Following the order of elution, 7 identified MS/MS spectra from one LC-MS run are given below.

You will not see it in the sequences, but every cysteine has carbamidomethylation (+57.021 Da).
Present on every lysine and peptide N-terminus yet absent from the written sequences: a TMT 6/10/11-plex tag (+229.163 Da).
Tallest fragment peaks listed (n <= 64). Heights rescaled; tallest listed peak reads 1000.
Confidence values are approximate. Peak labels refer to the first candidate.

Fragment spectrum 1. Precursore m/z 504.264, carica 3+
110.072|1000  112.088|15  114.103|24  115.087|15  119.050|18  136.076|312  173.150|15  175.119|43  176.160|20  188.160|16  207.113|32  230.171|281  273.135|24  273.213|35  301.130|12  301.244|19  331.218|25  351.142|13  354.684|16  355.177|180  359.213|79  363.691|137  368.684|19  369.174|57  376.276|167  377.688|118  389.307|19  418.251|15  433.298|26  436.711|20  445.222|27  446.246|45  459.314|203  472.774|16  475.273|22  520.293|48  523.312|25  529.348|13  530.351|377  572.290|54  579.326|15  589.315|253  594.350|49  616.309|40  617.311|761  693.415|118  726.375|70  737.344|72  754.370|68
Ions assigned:
y1: 376.276
y2: 523.312
y3: 594.350
b1: 359.213
b2: 446.246
b4: 617.311
b5: 754.370
b5(2+): 377.688
y2-CH4SO: 459.314
y3-CH4SO: 530.351
y4-CH4SO: 693.415
b5-NH3: 737.344
b5-H2O(2+): 368.684
b5-NH3(2+): 369.174
a1: 331.218
a2: 418.251
a3: 475.273
a4: 589.315
a5: 726.375
int. HY-CO: 273.135
int. HY: 301.130
imm(H): 110.072
imm(Y): 136.076
whole tag: 230.171
Call: ESGNHYAM(+15.99)K 99%
Monoisotopic mass: 1509.7652 Da
Protein's organism: Mus musculus
Residues the ladder does not order: G3-N4

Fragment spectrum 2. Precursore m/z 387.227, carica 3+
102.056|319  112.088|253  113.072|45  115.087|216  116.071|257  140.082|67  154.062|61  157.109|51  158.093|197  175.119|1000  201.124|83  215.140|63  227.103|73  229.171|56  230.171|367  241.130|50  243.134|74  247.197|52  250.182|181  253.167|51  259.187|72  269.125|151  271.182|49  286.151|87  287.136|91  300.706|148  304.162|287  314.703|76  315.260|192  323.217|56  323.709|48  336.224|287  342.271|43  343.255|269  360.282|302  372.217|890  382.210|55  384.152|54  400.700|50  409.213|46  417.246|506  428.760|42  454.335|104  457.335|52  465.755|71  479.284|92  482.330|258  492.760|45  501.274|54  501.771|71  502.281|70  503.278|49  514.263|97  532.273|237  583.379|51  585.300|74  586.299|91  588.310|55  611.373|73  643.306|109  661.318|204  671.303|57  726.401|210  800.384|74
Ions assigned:
y1: 175.119
y2: 304.162
y3: 417.246
y4: 532.273
y5: 661.318
y6(2+): 409.213
b1: 343.255
b2(2+): 250.182
b3(2+): 314.703
b4(2+): 372.217
b5(2+): 428.760
y1-H2O: 157.109
y1-NH3: 158.093
y2-H2O: 286.151
y2-NH3: 287.136
y4-H2O: 514.263
y5-H2O: 643.306
y6-NH3: 800.384
y6-NH3(2+): 400.700
b2-NH3: 482.330
b3-NH3: 611.373
b4-NH3: 726.401
a1: 315.260
int. LE-CO: 215.140
int. LE: 243.134
imm(E): 102.056
imm(R-NH3): 112.088
whole tag: 230.171
Call: LREDLER 99%
Monoisotopic mass: 1158.6560 Da
Residues the ladder does not order: none

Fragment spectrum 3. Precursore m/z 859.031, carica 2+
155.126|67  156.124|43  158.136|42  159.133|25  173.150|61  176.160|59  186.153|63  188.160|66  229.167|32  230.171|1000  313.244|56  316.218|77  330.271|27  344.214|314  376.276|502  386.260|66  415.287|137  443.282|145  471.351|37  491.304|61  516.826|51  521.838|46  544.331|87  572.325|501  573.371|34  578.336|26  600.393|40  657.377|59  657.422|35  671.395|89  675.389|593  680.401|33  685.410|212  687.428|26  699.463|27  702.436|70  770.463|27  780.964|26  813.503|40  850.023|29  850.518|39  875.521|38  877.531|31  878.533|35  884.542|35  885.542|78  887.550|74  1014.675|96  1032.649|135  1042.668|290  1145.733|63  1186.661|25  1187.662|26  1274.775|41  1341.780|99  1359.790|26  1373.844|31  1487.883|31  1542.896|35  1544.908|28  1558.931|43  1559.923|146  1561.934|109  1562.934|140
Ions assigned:
y1: 376.276
y2: 491.304
y3: 578.336
y4: 675.389
y5: 1032.649
y5(2+): 516.826
y6: 1145.733
y6(2+): 573.371
y7: 1274.775
y8: 1373.844
y8(2+): 687.428
b1: 344.214
b2: 443.282
b3: 572.325
b4: 685.410
b5: 1042.668
b5(2+): 521.838
b8: 1341.780
b8(2+): 671.395
y4-H2O: 657.377
a1: 316.218
a2: 415.287
a3: 544.331
a5: 1014.675
precursor-H2O(2+): 850.023
precursor-NH3(2+): 850.518
int. IK: 471.351
int. EIK: 600.393
int. VEIK: 699.463
whole tag: 230.171
Call: NVEIKPSDK 99%
Monoisotopic mass: 1716.0390 Da
Protein's organism: Mus musculus
Residues the ladder does not order: none

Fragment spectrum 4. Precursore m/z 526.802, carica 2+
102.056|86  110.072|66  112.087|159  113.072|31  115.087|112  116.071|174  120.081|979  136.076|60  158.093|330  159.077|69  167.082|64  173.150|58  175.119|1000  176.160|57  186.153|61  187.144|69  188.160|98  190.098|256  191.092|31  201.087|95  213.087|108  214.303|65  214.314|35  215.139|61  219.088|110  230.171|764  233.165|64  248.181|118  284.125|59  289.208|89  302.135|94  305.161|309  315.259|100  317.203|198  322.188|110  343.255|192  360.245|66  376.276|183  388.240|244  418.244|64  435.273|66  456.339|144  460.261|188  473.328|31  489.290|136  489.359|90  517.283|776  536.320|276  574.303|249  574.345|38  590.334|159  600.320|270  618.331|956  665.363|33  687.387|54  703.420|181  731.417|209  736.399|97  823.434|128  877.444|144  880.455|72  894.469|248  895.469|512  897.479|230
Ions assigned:
y1: 175.119
y2: 322.188
y3: 435.273
y4: 536.320
y5: 665.363
y6: 736.399
b1: 317.203
b2: 388.240
b3: 517.283
b4: 618.331
b5: 731.417
y1-NH3: 158.093
y2-NH3: 305.161
y3-NH3: 418.244
b4-H2O: 600.320
a1: 289.208
a2: 360.245
a3: 489.290
a4: 590.334
a5: 703.420
int. TL-CO: 187.144
int. AE: 201.087
int. TL: 215.139
int. AET-H2O: 284.125
int. AET: 302.135
imm(E): 102.056
imm(R-NH3): 112.087
imm(F): 120.081
whole tag: 230.171
Call: SAETLFR 99%
Monoisotopic mass: 1051.5865 Da
Protein's organism: Mus musculus
Residues the ladder does not order: none

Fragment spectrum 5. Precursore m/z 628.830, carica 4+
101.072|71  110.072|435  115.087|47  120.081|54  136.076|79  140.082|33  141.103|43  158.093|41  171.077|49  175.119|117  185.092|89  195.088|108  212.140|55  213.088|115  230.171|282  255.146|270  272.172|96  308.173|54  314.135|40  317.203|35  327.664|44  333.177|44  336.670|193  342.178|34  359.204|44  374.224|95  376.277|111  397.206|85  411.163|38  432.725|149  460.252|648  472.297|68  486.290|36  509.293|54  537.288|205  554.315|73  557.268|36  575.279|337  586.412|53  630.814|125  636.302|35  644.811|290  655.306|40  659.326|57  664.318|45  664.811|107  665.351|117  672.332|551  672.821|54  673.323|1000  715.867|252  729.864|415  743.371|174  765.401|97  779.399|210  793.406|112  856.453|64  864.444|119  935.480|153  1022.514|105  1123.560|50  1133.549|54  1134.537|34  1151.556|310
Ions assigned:
y1: 175.119
y2: 272.172
y3: 359.204
y4: 460.252
y5: 575.279
y6: 672.332
y6(2+): 336.670
y7: 743.371
y8: 856.453
b1: 317.203
b2: 374.224
b3: 537.288
b4: 665.351
b5: 793.406
b6: 864.444
b7: 935.480
b8: 1022.514
b9: 1151.556
b10(2+): 644.811
b11(2+): 673.323
b12(2+): 729.864
b13(2+): 779.399
y1-NH3: 158.093
y2-NH3: 255.146
y3-NH3: 342.178
y5-H2O: 557.268
y6-NH3: 655.306
y6-H2O(2+): 327.664
b9-H2O: 1133.549
b9-NH3: 1134.537
b10-NH3(2+): 636.302
b11-H2O(2+): 664.318
b11-NH3(2+): 664.811
a3: 509.293
a9: 1123.560
int. SP: 185.092
int. HG: 195.088
int. PD: 213.088
int. HGL: 308.173
int. PDT: 314.135
int. IAPD: 397.206
int. SEHG: 411.163
imm(Q): 101.072
imm(H): 110.072
imm(Y): 136.076
whole tag: 230.171
Call: SGYQQAASEHGLVVIAPDTSPR 99%
Monoisotopic mass: 2511.2921 Da
Protein's organism: Mus musculus
Residues the ladder does not order: none

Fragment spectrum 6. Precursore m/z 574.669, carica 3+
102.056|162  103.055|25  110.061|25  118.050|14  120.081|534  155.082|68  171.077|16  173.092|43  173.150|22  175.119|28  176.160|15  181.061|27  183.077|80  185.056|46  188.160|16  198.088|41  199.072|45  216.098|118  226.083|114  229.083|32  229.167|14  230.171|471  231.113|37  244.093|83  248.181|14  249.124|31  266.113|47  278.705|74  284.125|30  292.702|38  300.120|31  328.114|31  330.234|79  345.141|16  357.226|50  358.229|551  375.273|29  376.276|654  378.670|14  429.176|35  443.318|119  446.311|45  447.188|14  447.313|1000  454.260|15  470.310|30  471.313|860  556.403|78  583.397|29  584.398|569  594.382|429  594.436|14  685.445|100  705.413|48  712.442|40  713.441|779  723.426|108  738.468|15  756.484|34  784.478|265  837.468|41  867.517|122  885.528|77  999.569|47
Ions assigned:
y1: 376.276
y2: 447.313
y3: 594.382
y4: 723.426
y5: 837.468
b1: 358.229
b2: 471.313
b3: 584.398
b4: 713.441
b5: 784.478
b6: 885.528
b7: 999.569
y4-H2O: 705.413
b6-H2O: 867.517
a1: 330.234
a2: 443.318
a3: 556.403
a4: 685.445
a5: 756.484
int. AT-H2O: 155.082
int. AT: 173.092
int. TN-H2O: 198.088
int. TN: 216.098
int. NE-H2O: 226.083
int. NE: 244.093
int. TNE: 345.141
imm(E): 102.056
imm(F): 120.081
whole tag: 230.171
Call: QLIEATNEFAK 99%
Monoisotopic mass: 1720.9765 Da
Protein's organism: Mus musculus
Residues the ladder does not order: none

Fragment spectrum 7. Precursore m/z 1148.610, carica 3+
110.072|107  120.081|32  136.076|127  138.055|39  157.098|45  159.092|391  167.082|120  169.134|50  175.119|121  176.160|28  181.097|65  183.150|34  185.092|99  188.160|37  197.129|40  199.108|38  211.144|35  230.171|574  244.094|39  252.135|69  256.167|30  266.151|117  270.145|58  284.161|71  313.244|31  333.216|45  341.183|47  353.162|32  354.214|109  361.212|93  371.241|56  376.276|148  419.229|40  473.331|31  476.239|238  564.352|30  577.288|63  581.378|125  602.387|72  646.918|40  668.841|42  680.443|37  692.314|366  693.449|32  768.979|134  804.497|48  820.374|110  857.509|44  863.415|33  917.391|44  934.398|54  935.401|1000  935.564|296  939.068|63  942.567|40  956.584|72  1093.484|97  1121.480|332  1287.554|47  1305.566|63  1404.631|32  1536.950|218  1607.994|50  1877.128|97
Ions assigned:
y1: 175.119
y3: 371.241
y5: 581.378
y6: 680.443
y9: 935.564
y10(2+): 646.918
y12: 1536.950
y12(2+): 768.979
y13: 1607.994
y13(2+): 804.497
y16: 1877.128
y16(2+): 939.068
b1: 361.212
b2: 476.239
b3: 577.288
b4: 692.314
b5: 820.374
b6: 935.401
b7: 1121.480
b9: 1305.566
b10: 1404.631
y3-NH3: 354.214
y5-NH3: 564.352
b6-H2O: 917.391
b9-H2O: 1287.554
a1: 333.216
a7: 1093.484
int. PS-CO: 157.098
int. PS-H2O: 167.082
int. VP-CO: 169.134
int. PT-H2O: 181.097
int. PL-CO: 183.150
int. PS: 185.092
int. VP: 197.129
int. PT: 199.108
int. PL: 211.144
int. DQ: 244.094
int. PTA-H2O: 252.135
int. PSV-H2O: 266.151
int. PTA: 270.145
int. PSV: 284.161
int. PTAA: 341.183
int. PFK: 602.387
int. PFKPSA: 857.509
imm(F): 120.081
imm(Y): 136.076
imm(W): 159.092
whole tag: 230.171
Call: MDTDQDWPSVYPTAAPFKPSAVPLPVR 99%
Monoisotopic mass: 3442.8001 Da
Protein's organism: Mus musculus
Residues the ladder does not order: P8-S9, P12-A14, P16-F17, P19-A21, P23-L24, P25-V26

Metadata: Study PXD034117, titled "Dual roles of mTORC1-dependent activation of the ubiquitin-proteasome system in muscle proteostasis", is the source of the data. Sample organism: Mus musculus. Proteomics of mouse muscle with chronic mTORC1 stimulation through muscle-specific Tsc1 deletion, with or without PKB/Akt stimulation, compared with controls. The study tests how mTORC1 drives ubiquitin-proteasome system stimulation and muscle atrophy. The protease here was trypsin. Instrument for these spectra: Q Exactive HF.